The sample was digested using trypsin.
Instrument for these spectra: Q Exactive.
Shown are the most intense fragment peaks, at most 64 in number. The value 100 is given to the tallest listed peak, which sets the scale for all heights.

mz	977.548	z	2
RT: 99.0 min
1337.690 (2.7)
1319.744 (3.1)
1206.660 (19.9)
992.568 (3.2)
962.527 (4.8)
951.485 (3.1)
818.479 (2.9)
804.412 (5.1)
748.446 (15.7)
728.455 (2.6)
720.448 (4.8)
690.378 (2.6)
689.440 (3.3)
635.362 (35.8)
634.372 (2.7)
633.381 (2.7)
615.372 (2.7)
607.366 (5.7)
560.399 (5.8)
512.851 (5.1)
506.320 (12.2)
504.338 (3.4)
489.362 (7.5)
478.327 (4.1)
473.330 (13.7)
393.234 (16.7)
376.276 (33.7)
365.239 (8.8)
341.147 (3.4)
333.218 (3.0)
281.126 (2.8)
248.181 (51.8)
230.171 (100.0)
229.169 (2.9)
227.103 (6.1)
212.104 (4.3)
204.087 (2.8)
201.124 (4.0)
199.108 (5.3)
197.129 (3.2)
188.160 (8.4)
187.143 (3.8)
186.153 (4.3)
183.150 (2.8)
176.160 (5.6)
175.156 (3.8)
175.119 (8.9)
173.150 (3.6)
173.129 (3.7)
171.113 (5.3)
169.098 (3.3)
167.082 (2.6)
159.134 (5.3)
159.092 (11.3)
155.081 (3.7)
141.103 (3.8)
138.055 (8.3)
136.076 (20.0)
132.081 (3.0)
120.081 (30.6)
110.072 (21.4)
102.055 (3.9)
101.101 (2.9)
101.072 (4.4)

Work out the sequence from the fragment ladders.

The precursor appears at m/z 977.548 with charge 2+; its neutral mass is 1953.081 Da.

The y series is read from the C-terminus and starts from water plus a proton (19.018):
y1 376.276: +357.258 = K(+229.16)
y2 489.362: +113.086 = L/I
y3 560.399: +71.037 = A
y4 689.440: +129.041 = E
y5 818.479: +129.039 = E
y? 1206.660: +388.181 = an unread stretch
y? 1319.744: +113.084 = L/I
MH+ minus the last y ion: 634.34 = an unread stretch

b series, read from the N-terminus, starting from a proton (1.007):
b1 393.234: +392.227 = Y with the terminal +229.16
b2 506.320: +113.086 = L/I
b3 635.362: +129.042 = E
b4 748.446: +113.084 = L/I
b6 992.568: +244.122 = a gap consistent with F + P, or L/I + M

Between the cleavages of b 992.568 and y 818.479, by the precursor mass: 144.05 = a gap consistent with G + S

These steps get as far as (tmt)-YLEL{244.122}{144.05}EEALK(tmt), leaving the gaps open. L stands for leucine or isoleucine, which have the same mass.

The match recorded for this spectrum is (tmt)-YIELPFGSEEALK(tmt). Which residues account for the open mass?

- PF: calculated 244.121, observed 244.122
- GS: calculated 144.053, observed 144.05
Whole peptide: calculated 1953.086 Da, measured 1953.081.

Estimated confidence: 99%
Identified fragments:
376.276,y1
489.362,y2
560.399,y3
689.440,y4
818.479,y5
1206.660,y9
1319.744,y10
393.234,b1
506.320,b2
635.362,b3
748.446,b4
992.568,b6
365.239,a1
478.327,a2
607.366,a3
720.448,a4
102.055,E immonium
120.081,F immonium
136.076,Y immonium
230.171,cleaved tag